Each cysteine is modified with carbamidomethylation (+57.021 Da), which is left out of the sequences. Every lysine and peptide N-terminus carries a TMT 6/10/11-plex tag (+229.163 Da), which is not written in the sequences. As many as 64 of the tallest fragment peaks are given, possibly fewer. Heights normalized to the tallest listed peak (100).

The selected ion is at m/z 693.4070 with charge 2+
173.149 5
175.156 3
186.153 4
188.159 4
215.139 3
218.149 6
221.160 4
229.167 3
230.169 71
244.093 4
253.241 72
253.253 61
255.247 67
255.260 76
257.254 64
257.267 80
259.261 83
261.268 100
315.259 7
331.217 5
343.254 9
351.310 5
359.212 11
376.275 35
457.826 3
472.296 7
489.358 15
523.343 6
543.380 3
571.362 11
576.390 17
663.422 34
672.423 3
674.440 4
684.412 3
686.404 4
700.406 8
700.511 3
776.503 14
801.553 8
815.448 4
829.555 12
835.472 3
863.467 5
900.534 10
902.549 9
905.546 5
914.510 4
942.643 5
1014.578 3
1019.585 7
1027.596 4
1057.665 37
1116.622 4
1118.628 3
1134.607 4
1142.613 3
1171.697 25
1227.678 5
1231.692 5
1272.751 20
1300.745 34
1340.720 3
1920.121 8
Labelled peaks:
cleaved tag 230.169
a1+ 331.217
b1+ 359.212
y1+ 376.275
b2+ 472.296
y2+ 523.343
b3+ 571.362
y3+ 686.404
b4+ 700.406
y4+ 815.448
a5+ 835.472
b5+ 863.467
y5+ 914.510
y6+ 1027.596
Assignment: ELVEYFK
Match confidence: 0.90
Molecular formula: C61[13C]8H106N10[15N]2O17
Monoisotopic mass: 1384.8008 Da
Precursor error: -1.0 ppm
Matched intensity: 15%
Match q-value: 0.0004
Stretches of unproven order: none
Probable second peptide in the scan: LKELDNELSSIK/3 at m/z 692.75, with y2+ 489.358, y3+ 576.390, y4+ 663.422, b2+ 700.511, y5+ 776.503, b3+ 829.555, y6+ 905.546, y7+ 1019.585, b5+ 1057.665, b7+ 1300.745

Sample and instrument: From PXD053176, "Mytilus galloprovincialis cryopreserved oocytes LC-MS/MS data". The biological source of the sample is Mytilus galloprovincialis. Experimental condition: material: oocytes; multiplexed conditions: seawater control, DMSO 1.5 M, ethylene glycol 1.5 M, each cryoprotectant with flash freezing or monitored slow freezing; fraction: 5. The protease used was trypsin. Instrument of acquisition: LTQ Orbitrap Elite.